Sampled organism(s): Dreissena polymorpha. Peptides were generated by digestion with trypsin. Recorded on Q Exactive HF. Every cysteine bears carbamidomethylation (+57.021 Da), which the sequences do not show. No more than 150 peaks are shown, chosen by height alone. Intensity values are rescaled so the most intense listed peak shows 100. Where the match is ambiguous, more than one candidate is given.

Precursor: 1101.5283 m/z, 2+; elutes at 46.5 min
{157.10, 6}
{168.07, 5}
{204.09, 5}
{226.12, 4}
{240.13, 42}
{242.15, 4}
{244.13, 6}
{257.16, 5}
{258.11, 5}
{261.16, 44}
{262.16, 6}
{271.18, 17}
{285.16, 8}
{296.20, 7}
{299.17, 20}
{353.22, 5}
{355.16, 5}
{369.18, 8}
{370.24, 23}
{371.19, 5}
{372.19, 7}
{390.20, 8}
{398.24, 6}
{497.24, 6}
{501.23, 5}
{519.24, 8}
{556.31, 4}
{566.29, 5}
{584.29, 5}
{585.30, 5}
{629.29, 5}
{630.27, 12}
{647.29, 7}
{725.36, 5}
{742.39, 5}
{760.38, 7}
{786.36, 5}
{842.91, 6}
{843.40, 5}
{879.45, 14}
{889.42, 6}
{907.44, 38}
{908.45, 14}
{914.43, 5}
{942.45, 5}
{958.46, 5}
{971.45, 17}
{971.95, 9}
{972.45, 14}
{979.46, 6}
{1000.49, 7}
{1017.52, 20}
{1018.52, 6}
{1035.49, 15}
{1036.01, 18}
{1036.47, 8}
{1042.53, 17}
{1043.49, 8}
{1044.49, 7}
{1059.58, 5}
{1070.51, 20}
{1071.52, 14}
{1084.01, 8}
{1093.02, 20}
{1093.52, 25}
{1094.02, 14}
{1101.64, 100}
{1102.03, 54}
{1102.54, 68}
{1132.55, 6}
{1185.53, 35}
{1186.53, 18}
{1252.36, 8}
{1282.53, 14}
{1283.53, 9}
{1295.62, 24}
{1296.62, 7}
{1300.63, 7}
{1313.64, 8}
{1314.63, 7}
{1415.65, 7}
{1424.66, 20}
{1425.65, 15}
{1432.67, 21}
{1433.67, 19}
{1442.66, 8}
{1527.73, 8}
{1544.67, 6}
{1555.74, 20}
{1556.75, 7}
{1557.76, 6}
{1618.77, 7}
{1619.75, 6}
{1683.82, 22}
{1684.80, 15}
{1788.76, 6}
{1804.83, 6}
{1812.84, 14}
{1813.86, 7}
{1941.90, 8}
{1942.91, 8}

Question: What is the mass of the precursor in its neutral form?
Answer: It comes to 2201.042 Da, via (m/z − 1.00728) × 2.

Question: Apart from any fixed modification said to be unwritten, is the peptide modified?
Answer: Nope.

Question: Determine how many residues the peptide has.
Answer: Number of residues: 19.

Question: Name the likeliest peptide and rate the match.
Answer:
  VGAGLGEWHYDKELQEEKN [0.99]

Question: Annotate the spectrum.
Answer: b2 at 157.10 | int. LQ at 242.15 | y2-17 at 244.13 | a4 at 257.16 | int. QE at 258.11 | y2 at 261.16 | y2 M+1 at 262.16 | b4 at 285.16 | int. GAGL at 299.17 | a5 at 370.24 | int. ELQ at 371.19 | y3-18 at 372.19 | y3 at 390.20 | b5 at 398.24 | y4-18 at 501.23 | y4 at 519.24 | b7-18 at 566.29 | y5-18 at 629.29 | y5-17 at 630.27 | y5 at 647.29 | y6 at 760.38 | a9 at 879.45 | y7 at 889.42 | b9 at 907.44 | b17(2+) at 971.45 | b17(2+) M+1 at 971.95 | b17(2+) M+2 at 972.45 | y16-17(2+) at 979.46 | y8-17 at 1000.49 | y8 at 1017.52 | y8 M+1 at 1018.52 | b18(2+) at 1035.49 | y18-17(2+) at 1043.49 | b10 at 1070.51 | b10 M+1 at 1071.52 | prec-17(2+) at 1093.02 | prec-17(2+) M+1 at 1093.52 | prec-17(2+) M+2 at 1094.02 | y9 at 1132.55 | b11 at 1185.53 | b11 M+1 at 1186.53 | y10 at 1295.62 | y10 M+1 at 1296.62 | b12 at 1313.64 | b12 M+1 at 1314.63 | y11-17 at 1415.65 | b13-18 at 1424.66 | y11 at 1432.67 | y11 M+1 at 1433.67 | b13 at 1442.66 | b14 at 1555.74 | b14 M+1 at 1556.75 | b14 M+2 at 1557.76 | y12 at 1618.77 | b15 at 1683.82 | y14 at 1804.83 | b16 at 1812.84 | b17 at 1941.90 | b17 M+1 at 1942.91

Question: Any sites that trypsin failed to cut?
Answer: Cleavage did not occur after K12 and K18; the total is 2.

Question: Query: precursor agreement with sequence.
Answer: The error is +1.4 ppm, given a calculated m/z of 1101.5267.